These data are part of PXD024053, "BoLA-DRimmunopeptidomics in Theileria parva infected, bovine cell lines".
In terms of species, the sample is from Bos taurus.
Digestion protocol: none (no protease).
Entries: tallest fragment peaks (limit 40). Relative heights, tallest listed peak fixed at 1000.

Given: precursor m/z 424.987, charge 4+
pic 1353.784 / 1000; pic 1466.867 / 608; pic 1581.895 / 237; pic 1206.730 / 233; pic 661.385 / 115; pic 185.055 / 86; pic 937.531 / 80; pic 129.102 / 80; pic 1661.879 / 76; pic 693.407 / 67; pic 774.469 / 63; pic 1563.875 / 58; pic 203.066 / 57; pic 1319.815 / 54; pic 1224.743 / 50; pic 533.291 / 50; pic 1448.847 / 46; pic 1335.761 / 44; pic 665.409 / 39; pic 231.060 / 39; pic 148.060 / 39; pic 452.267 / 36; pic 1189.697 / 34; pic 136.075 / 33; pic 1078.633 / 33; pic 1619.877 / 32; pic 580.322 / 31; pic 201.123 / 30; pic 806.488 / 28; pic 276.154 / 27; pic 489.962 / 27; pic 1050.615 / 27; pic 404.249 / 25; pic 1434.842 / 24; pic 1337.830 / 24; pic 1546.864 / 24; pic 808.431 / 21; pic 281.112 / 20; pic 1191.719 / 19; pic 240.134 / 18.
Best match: DDIFRIYIKEKKE (confident, 99%)
Theoretical neutral mass: 1695.9196 Da; Share of listed intensity explained: 72%; Bonds covered: 11 of 12; From protein: Sequestosome 1 (SQSTM1, A0A3Q1LVE4)
Ions assigned:
148.060,y1
276.154,y2
404.249,y3
533.291,y4
661.385,y5
774.469,y6
937.531,y7
1050.615,y8
1353.784,y10
1466.867,y11
1581.895,y12
231.060,b2
1189.697,y9-NH3
1335.761,y10-H2O
1448.847,y11-H2O
1563.875,y12-H2O
203.066,a2
580.322,int(FRIY)
136.075,immonium Y